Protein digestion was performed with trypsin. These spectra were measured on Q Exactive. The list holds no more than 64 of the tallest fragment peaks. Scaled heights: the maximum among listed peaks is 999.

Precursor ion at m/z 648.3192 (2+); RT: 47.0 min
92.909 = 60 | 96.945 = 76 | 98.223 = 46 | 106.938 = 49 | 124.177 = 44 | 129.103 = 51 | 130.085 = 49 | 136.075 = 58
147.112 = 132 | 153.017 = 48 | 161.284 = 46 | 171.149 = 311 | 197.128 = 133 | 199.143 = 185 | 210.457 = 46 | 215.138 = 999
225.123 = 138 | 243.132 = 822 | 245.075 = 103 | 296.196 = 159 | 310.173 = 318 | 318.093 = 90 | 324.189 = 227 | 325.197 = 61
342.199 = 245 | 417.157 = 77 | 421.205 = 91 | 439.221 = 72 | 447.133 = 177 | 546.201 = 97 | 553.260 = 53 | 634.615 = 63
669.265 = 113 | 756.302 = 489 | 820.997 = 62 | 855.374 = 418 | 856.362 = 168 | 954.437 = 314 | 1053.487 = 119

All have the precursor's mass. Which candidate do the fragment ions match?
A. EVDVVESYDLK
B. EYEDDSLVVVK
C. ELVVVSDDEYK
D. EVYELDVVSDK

The answer is ELVVVSDDEYK, option C. Per candidate, the matched b and y ions number 1 for A, 1 for B, 9 for C and 1 for D.

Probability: 99%
What each peak is: 147.11 = y1+ +K, 310.17 = y2+ +Y, 439.22 = y3+ +E, 669.27 = y5+ +DD, 756.30 = y6+ +S, 855.37 = y7+ +V, 954.44 = y8+ +V, 1053.49 = y9+ +V, 243.13 = b2+ +EL, 342.20 = b3+ +V, 129.10 = y1-H2O+, 130.09 = y1-NH3+, 421.21 = y3-H2O+, 225.12 = b2-H2O+, 324.19 = b3-H2O+, 215.14 = a2+, 171.15 = int. VV-CO, 199.14 = int. VV, 245.08 = int. DE, 318.09 = int. SDD, 417.16 = int. VSDD, 447.13 = int. SDDE, 136.08 = Imm-Y